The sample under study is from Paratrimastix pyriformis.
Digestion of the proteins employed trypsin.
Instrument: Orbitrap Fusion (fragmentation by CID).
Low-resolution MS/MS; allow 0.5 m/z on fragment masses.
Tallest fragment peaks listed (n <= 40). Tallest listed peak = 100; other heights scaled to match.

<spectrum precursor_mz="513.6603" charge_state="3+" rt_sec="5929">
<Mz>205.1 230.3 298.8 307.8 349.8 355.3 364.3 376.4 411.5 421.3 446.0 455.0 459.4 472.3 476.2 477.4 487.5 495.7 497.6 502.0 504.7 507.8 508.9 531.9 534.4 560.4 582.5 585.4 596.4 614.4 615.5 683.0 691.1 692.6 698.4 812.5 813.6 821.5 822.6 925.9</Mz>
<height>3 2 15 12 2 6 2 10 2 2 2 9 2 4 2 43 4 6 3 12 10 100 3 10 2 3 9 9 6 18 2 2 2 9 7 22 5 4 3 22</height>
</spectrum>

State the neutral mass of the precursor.
Computed: 1537.959 Da. Method: (m/z − 1.00728) × 3.

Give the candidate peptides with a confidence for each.
[TMT6plex]-LEILNIHTK[TMT6plex] (0.99)

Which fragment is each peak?
376.4 is y1, 477.4 is y2, 614.4 is y3, 307.8 is y3++, 364.3 is y4++, 421.3 is y5++, 534.4 is y7++, 472.3 is b2, 585.4 is b3, 698.4 is b4, 812.5 is b5, 925.9 is b6, 531.9 is b7++, 582.5 is b8++, 459.4 is y2-H2O, 596.4 is y3-H2O, 355.3 is y4-H2O++, 507.8 is precursor-H2O+++, 615.5 is y3 iso1, 813.6 is b5 iso1

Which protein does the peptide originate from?
Cell division control protein 48 E (PAPYR_6990, A0ABQ8UE22), residues 444 to 452.